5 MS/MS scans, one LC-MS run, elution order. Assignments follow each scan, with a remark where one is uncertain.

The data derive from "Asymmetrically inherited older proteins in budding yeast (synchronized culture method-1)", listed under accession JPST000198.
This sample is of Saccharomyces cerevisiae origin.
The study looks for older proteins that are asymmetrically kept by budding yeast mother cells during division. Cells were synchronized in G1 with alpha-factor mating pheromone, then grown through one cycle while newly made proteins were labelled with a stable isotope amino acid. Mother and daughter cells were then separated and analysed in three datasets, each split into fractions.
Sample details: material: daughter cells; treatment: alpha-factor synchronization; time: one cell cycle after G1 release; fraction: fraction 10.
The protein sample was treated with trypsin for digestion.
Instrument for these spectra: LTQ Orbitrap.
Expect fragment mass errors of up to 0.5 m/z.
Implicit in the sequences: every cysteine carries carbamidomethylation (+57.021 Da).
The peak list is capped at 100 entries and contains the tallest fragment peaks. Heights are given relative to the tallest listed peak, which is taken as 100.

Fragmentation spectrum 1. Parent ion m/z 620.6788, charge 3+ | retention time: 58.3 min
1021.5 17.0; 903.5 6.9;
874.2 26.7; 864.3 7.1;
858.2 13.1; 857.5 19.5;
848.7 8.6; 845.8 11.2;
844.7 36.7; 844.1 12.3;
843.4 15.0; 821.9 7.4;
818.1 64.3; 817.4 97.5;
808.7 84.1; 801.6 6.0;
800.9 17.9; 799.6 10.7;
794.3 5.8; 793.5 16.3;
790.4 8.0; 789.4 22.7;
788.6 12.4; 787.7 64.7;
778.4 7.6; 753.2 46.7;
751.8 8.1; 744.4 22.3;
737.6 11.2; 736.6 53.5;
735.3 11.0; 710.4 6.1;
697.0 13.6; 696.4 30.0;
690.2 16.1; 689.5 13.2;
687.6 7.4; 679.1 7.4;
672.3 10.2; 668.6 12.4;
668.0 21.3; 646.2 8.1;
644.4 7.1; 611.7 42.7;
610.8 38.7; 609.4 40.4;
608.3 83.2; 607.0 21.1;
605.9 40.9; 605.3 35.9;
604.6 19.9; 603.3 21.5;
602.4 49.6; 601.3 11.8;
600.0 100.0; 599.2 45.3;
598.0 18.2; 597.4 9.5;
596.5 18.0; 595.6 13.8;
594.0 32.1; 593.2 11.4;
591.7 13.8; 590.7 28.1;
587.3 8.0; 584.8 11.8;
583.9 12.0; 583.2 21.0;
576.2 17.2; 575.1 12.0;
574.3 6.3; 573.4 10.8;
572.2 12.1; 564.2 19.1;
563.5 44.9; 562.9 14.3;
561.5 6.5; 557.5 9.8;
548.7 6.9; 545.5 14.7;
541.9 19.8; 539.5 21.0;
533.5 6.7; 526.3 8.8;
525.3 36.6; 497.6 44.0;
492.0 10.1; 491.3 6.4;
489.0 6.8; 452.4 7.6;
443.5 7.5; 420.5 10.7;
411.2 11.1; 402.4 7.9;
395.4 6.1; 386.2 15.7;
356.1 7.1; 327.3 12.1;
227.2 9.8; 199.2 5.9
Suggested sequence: IIELGHDKDEHTIVIK (confident)
Molecular formula: C83H138N22O26
Share of listed intensity explained: 19%
Organism: Saccharomyces cerevisiae
Order not fixed by the main ion series: K8-D9, T12-V14
Interpreted peaks: 199.2 -> a2 | 227.2 -> b2 | 420.5 -> y7^2+ | 541.9 -> y9^2+ | 599.2 -> y10^2+ | 644.4 -> b11^2+ | 668.0 -> y11^2+ | 696.4 -> y12^2+ | 710.4 -> y6 | 753.2 -> y13^2+ | 778.4 -> b7 | 800.9 -> b14^2+ | 817.4 -> y14^2+ | 857.5 -> b15^2+ | 874.2 -> y15^2+ | 1021.5 -> b9

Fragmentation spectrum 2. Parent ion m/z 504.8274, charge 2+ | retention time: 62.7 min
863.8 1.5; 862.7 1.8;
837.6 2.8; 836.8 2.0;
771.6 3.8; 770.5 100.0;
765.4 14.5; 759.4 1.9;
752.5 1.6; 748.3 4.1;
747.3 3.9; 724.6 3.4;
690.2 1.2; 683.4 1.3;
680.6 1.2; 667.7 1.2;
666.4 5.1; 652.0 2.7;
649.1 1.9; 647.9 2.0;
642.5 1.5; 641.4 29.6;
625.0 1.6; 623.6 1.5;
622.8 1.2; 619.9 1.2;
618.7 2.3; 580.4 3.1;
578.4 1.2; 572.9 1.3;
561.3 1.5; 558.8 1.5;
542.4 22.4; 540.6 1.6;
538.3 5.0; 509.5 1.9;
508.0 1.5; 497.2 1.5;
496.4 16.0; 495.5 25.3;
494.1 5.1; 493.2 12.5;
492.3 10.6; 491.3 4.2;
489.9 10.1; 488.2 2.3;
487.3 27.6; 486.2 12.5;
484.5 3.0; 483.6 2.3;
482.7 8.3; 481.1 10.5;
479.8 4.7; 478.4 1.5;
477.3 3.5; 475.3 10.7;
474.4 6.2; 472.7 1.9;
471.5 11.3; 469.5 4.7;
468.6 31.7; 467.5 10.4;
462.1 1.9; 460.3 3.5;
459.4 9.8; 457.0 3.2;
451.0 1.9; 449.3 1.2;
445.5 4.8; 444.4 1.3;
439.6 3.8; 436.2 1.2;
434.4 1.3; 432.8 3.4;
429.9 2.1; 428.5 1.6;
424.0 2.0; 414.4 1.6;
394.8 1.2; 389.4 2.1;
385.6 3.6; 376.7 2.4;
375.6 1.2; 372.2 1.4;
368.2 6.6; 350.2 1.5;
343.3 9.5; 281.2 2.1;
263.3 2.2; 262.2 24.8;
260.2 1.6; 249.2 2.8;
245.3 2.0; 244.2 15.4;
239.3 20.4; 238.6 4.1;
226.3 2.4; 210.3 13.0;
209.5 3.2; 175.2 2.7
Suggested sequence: no confident match

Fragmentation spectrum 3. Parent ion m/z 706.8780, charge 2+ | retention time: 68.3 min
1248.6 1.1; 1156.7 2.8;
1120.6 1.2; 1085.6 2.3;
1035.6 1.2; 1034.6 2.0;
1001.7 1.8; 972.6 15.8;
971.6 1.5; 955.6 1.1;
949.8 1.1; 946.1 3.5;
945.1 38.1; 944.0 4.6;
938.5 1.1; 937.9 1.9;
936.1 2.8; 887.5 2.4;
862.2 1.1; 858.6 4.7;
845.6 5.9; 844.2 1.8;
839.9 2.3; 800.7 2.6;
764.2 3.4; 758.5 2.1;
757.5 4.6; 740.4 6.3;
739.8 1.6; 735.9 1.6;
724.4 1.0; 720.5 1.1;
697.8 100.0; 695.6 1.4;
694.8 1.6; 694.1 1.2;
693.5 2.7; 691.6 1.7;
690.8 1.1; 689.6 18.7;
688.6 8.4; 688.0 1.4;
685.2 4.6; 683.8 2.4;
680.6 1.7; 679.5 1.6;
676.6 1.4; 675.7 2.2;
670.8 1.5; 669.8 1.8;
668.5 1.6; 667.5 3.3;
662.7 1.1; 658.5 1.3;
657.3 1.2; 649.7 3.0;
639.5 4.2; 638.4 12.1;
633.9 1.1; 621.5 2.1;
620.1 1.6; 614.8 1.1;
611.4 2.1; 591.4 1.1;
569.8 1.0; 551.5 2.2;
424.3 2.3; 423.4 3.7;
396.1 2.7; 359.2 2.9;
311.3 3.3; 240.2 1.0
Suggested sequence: CGLHVAHSYLKK (probable)
Molecular formula: C63H101N19O16S
Share of listed intensity explained: 46%
Organism: Saccharomyces cerevisiae
Order not fixed by the main ion series: C1-H4, V5-S8, Y9-K12
Interpreted peaks: 551.5 -> y4 | 638.4 -> y5 or b6 | 697.8 -> parent-18^2+ | 945.1 -> y8 | 946.1 -> y8 isotope

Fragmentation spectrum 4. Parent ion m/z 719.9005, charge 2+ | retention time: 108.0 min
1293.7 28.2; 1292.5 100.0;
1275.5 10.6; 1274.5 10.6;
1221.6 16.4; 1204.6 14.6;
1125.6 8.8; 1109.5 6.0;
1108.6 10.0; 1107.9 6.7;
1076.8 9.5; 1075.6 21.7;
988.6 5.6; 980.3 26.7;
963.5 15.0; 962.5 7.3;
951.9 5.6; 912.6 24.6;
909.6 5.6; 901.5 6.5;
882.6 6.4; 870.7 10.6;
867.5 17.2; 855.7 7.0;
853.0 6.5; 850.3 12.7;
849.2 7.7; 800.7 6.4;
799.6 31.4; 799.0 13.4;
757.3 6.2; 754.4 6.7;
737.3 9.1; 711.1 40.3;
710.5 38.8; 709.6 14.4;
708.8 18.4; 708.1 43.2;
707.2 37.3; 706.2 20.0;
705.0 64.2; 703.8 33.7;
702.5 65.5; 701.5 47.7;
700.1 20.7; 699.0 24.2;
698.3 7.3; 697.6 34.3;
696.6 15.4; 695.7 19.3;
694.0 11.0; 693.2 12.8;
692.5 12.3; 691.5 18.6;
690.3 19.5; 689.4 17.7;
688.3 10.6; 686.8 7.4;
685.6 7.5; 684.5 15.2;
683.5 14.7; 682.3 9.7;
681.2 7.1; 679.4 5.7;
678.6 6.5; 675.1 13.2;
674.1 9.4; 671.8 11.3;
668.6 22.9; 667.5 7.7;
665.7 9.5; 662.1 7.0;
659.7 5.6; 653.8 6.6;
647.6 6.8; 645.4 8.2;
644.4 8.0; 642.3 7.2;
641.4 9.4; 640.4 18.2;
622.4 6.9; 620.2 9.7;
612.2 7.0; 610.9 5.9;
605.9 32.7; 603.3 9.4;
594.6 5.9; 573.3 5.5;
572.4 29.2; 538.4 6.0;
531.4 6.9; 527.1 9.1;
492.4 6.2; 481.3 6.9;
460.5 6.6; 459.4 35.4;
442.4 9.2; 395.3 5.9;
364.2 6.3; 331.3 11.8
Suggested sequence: SFEYLNIIQLAK (confident)
Molecular formula: C68H107N15O19
Share of listed intensity explained: 35%
Organism: Saccharomyces cerevisiae
Order not fixed by the main ion series: S1-E3
Interpreted peaks: 331.3 -> y3 | 364.2 -> b3 | 459.4 -> y4 | 460.5 -> y4 isotope | 527.1 -> b4 | 538.4 -> y9^2+ | 572.4 -> y5 | 573.3 -> y5 isotope | 612.2 -> a5 | 622.4 -> b5-18 | 640.4 -> b5 | 641.4 -> b5 isotope | 711.1 -> parent-18^2+ | 737.3 -> b6-17 | 754.4 -> b6 | 799.6 -> y7 | 800.7 -> y7 isotope | 850.3 -> b7-17 | 867.5 -> b7 | 912.6 -> y8 | 962.5 -> b8-18 | 963.5 -> b8-17 | 980.3 -> b8 | 1075.6 -> y9 | 1076.8 -> y9 isotope | 1108.6 -> b9 | 1109.5 -> b9 isotope | 1204.6 -> y10 or b10-17 | 1221.6 -> b10 | 1292.5 -> b11 | 1293.7 -> b11 isotope

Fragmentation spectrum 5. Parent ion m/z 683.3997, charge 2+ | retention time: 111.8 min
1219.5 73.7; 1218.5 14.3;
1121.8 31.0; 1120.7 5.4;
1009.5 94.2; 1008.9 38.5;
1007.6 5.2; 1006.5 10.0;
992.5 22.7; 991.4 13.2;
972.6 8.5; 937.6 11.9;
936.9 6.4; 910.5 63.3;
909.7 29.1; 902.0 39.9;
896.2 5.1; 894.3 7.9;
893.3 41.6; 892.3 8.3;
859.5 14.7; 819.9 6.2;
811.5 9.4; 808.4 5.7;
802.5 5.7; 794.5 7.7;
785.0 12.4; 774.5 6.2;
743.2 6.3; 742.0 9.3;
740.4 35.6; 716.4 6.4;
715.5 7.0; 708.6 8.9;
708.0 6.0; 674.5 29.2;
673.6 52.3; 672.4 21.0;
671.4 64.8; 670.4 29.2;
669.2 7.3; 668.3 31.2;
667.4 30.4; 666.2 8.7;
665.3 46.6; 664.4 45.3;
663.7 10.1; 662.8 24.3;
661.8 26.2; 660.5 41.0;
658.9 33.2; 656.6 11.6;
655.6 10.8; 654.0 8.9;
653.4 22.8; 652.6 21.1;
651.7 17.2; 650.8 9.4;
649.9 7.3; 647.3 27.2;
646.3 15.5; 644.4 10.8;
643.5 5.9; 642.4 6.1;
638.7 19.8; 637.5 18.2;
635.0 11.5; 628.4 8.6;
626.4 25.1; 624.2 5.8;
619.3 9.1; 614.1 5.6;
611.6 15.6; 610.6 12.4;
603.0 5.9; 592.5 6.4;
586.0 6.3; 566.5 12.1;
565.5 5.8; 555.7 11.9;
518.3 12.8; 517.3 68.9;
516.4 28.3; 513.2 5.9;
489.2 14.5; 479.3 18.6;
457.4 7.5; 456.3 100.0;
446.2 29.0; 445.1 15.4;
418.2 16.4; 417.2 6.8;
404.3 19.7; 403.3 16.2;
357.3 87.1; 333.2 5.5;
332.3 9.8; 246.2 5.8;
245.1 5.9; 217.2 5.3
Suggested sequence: no reliable match